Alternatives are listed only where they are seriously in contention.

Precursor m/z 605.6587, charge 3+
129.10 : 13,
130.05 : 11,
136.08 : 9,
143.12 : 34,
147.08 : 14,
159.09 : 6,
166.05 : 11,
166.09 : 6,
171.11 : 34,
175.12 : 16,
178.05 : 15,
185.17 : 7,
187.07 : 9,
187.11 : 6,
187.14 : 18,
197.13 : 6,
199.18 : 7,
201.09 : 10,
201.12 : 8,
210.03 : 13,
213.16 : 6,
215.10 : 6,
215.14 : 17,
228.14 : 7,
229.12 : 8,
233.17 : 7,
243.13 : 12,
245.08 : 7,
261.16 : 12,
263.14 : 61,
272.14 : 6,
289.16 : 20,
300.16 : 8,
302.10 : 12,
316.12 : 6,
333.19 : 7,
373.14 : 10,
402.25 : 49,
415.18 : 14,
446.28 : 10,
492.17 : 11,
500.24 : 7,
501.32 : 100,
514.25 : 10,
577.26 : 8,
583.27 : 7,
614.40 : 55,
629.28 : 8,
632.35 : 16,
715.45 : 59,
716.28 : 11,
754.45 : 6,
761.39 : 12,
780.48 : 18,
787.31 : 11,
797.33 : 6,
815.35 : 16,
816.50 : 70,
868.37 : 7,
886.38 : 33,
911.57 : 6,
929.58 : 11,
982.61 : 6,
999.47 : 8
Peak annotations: 175.12 = y1, 289.16 = y2, 402.25 = y3, 501.32 = y4, 614.40 = y5, 715.45 = y6, 816.50 = y7, 929.58 = y8, 171.11 = b2, 300.16 = b3, 415.18 = b4, 514.25 = b5, 629.28 = b6, 815.35 = b8, 886.38 = b9, 999.47 = b10, 272.14 = y2-17, 911.57 = y8-18, 982.61 = y9-18, 797.33 = b8-18, 868.37 = b9-18, 143.12 = a2, 185.17 = internal-LV-28, 187.07 = internal-GE, 187.11 = internal-DV-28, 187.14 = internal-LT-28, 197.13 = internal-LT-18, 201.09 = internal-AE, 213.16 = internal-LV, 215.10 = internal-DV, 215.14 = internal-LT, 228.14 = internal-LN, 245.08 = internal-ED, 302.10 = internal-DGE, 316.12 = internal-AED, 373.14 = internal-DGEA
Leading candidate: VAEDVDGEALTTLVLNR - 99%
Modified residues: none
Elemental formula: C77H131N21O29
Precursor error: +6.7 ppm
Intensity explained: 67%
Cleavages seen: 14 of 16
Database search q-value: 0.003
Cleavage: one end was not made by the enzyme

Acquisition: Sample details: organism: Montipora capitata; material: skeletal matrix; treatment: non-bleached. Digestion protease: trypsin. MS instrument: Q Exactive | fragmentation: HCD.